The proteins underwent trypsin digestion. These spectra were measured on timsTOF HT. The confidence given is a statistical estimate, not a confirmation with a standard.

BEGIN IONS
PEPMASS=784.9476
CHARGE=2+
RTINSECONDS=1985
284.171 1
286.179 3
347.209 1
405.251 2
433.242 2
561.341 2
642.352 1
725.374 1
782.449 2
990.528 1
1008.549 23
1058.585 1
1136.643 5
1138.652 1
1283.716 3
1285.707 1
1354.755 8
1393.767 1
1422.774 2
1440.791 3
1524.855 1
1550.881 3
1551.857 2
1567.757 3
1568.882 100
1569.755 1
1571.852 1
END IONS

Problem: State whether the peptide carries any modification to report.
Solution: No, nothing to report.

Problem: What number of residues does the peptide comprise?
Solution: 14 residues in total.

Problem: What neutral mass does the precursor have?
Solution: 1567.881 Da, from (m/z − 1.00728) × 2.

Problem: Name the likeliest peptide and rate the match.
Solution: TIAFKPESLAQVHK (0.99)

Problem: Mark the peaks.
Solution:
mz,ion
1568.88,parent
1008.55,y9
1354.76,y12
1136.64,y10
1283.72,y11
286.18,b3
1422.77,b13
561.34,b5
433.24,b4
405.25,a4
782.45,y7
347.21,AFK internal
1285.71,b12
990.53,y9-H2O
284.17,y2
642.35,y11^2
1058.59,b10

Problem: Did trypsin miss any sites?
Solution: It has none.